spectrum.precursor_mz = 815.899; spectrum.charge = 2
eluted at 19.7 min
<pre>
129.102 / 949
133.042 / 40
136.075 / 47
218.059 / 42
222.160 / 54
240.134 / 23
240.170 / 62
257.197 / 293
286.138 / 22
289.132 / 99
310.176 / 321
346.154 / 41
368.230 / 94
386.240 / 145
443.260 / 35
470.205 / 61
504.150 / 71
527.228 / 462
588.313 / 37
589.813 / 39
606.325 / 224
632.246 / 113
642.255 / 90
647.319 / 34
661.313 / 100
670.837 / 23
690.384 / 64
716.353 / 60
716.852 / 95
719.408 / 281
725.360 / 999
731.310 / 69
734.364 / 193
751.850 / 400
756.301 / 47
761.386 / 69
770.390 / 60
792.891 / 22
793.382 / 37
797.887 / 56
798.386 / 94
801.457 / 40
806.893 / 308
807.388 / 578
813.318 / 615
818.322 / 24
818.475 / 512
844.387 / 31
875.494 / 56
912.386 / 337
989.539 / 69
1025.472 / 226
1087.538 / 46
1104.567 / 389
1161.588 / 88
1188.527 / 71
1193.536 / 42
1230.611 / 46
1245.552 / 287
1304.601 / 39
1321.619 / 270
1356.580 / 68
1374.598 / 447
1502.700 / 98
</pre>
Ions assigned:
* 470.21 = y_4
* 527.23 = y_5 +G
* 642.26 = y_6 +D
* 756.30 = y_7 +N
* 813.32 = y_8 +G
* 912.39 = y_9 +V
* 1025.47 = y_10 +L
* 1188.53 = y_11 +Y
* 1245.55 = y_12 +G
* 1374.60 = y_13 +E
* 1502.70 = y_14 +K
* 751.85 = y_14++
* 257.20 = b_2 +KK
* 386.24 = b_3 +E
* 443.26 = b_4 +G
* 606.33 = b_5 +Y
* 719.41 = b_6 +L
* 818.48 = b_7 +V
* 875.49 = b_8 +G
* 989.54 = b_9 +N
* 1104.57 = b_10 +D
* 1161.59 = b_11 +G
* 1356.58 = y_13-H2O
* 240.17 = b_2-NH3
* 368.23 = b_3-H2O
* 588.31 = b_5-H2O
* 801.46 = b_7-NH3
* 1087.54 = b_10-NH3
* 806.89 = p-H2O++
* 807.39 = p-NH3++
* 289.13 = int(GCK)
* 136.08 = immonium Y
Top candidate: KKEGYLVGNDGCKYG 99%
PTMs: none | Bonds covered: 11 of 14 | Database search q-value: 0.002 | Measured neutral mass: 1629.783 Da | Order taken from the database: C12-G15

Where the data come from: The sample: organism: Tityus metuendus; material: crude soluble venom; extract: multi-enzymatic limited digestion (trypsin, Glu-C, chymotrypsin); method: nanoLC-MS/MS, Q Exactive Plus, positive mode, DDA Top12. Fragmentation was done with HCD.